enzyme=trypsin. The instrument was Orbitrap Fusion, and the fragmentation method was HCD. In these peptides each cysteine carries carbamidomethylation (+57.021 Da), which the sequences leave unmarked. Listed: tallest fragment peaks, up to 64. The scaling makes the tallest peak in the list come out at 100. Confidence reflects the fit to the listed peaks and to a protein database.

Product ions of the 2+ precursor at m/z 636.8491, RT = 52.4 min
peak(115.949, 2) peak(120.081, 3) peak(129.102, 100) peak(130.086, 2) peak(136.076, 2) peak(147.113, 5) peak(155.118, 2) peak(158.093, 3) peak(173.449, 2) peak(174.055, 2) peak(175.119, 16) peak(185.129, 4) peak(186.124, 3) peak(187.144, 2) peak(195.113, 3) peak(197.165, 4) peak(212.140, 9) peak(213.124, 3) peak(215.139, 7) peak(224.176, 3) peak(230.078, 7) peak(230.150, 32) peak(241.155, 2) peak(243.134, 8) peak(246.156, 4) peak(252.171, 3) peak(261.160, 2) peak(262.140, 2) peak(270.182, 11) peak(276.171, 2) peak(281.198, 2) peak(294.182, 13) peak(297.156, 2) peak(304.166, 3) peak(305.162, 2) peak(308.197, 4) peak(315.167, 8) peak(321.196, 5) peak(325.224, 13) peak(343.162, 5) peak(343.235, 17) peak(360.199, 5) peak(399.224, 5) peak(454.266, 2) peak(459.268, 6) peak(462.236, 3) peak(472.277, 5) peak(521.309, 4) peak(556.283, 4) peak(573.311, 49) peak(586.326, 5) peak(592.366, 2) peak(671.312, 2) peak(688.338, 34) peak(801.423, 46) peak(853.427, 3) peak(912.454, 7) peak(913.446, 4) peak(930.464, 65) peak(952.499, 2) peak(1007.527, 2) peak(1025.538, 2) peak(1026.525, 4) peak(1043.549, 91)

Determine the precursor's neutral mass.
Multiplying (m/z − 1.00728) by 2 gives a neutral mass of 1271.684 Da.

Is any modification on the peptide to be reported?
Reportable modification: yes; deamidation on N6.

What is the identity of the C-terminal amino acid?
R = arginine.

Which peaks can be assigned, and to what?
1043.549 → y9
930.464 → y8
573.311 → y5
801.423 → y7
688.338 → y6
230.150 → b2
343.235 → b3
175.119 → y1
325.224 → b3-H2O
212.140 → b2-H2O
243.134 → internal-LE
912.454 → y8-H2O
215.139 → internal-LE-CO
230.078 → internal-N[Deamidated]N
459.268 → y4
360.199 → y3
586.326 → y10^2+
472.277 → b4
343.162 → internal-LN[Deamidated]N
246.156 → y2
1026.525 → y9-NH3
913.446 → y8-NH3
556.283 → y5-NH3
213.124 → b2-NH3
158.093 → y1-NH3
671.312 → y6-NH3
454.266 → b4-H2O
1025.538 → y9-H2O

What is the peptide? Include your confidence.
* TKLELN[Deamidated]NVNAR: 0.99

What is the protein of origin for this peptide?
Lipoprotein (HMPREF0397_1998, D5RFL3), residues 220 to 230.